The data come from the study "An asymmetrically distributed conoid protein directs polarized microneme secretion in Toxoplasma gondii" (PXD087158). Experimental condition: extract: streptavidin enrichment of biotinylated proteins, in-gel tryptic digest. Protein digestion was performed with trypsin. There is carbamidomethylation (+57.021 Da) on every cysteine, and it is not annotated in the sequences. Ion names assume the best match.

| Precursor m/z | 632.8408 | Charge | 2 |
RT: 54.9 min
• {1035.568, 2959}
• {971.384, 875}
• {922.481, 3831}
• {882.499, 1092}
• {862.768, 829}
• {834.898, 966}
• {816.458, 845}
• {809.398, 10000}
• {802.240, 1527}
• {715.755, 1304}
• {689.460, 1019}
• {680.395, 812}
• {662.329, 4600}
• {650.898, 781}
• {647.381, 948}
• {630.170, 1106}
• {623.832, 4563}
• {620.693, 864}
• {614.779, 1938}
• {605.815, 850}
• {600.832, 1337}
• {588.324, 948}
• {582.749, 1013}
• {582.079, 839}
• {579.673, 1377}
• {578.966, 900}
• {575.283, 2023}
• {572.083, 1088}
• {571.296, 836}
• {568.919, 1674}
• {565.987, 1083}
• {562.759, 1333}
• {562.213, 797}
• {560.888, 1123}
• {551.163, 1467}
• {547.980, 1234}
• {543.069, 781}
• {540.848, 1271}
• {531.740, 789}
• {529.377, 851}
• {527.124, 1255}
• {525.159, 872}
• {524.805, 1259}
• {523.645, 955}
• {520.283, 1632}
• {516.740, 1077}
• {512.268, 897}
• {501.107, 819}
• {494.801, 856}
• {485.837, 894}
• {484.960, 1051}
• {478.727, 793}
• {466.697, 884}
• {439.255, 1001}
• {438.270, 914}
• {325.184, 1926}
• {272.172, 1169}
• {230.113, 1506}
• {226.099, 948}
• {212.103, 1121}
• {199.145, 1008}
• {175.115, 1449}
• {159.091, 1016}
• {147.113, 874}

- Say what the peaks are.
  809.398 (y7), 662.329 (y6), 623.832 (precursor-18^2+), 922.481 (y8), 1035.568 (y9), 325.184 (b3-18), 230.113 (b2), 272.172 (y2), 212.103 (b2-18), 439.255 (b4-17), 438.270 (b4-18)

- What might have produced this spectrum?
  #1 QTLLFSATMPR (prob. 99%)

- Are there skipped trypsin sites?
  No, none.